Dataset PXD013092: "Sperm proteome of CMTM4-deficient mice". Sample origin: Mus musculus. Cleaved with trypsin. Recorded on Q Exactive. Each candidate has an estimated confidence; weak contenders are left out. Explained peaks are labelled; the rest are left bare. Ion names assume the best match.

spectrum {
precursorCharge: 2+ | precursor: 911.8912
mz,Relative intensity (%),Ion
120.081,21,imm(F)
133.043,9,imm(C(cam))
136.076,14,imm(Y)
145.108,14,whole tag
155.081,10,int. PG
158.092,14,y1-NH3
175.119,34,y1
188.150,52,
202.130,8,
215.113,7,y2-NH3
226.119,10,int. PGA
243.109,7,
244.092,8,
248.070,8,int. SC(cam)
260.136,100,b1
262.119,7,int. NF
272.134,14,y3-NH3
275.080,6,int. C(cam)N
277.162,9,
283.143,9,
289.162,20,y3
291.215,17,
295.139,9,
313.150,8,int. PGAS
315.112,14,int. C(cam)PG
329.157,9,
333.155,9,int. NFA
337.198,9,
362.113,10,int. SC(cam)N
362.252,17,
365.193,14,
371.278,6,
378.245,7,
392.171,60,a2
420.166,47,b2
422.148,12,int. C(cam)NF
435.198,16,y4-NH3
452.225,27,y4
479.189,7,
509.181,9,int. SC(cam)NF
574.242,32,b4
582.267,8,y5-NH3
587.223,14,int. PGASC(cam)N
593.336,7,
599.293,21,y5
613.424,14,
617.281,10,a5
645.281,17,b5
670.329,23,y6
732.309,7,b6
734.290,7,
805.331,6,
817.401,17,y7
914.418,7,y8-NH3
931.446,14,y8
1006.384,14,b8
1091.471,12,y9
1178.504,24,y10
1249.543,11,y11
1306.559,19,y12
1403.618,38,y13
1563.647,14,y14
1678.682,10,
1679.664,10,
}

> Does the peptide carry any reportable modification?
Yes, it has an iTRAQ 4-plex tag on the N-terminus, carbamidomethylation on C2 and carbamidomethylation on C7.

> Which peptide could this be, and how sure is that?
{"(itraq4)-DC(cam)PGASC(cam)NFAFYGGR": 0.99}